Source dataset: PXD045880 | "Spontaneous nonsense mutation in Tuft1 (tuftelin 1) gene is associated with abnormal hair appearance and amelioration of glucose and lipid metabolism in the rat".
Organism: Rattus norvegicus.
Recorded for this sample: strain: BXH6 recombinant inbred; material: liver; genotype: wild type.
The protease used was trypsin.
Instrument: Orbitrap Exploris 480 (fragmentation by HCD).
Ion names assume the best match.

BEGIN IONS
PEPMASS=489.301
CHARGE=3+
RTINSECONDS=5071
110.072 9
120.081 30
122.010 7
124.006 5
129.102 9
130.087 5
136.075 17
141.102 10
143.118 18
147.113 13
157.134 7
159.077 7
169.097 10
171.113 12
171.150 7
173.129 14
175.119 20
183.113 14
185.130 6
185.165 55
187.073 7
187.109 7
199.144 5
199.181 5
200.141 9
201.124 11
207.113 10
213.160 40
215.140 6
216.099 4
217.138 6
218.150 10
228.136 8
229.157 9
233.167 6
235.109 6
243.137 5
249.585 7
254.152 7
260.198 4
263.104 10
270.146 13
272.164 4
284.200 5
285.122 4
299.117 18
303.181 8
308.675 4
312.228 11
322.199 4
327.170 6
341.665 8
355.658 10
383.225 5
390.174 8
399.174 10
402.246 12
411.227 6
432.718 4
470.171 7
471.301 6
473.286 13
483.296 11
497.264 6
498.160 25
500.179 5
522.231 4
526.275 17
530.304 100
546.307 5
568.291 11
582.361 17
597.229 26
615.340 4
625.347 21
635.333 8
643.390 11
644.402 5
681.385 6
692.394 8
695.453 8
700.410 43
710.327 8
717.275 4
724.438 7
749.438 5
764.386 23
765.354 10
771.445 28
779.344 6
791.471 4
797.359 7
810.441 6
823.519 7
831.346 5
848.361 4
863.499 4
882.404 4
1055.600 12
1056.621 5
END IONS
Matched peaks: 530.304: y5, 185.165: a2, 700.410: y7, 213.160: b2, 771.445: y8, 175.119: y1, 582.361: b7, 473.286: y4, 402.246: y3, 1055.600: y12, 643.390: y6, 483.296: parent-H2O+++, 312.228: b3, 695.453: b8, 228.136: int. GGI, 303.181: y2, 322.199: y6++
Peptide candidates:
- VLVVGGGIAGLGAVQR [secure]
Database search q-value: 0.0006 | Protein: Polyamine oxidase (Paox, A0A8I6AEP5) | Organism: Rattus norvegicus | Precursor neutral mass: 1464.881 Da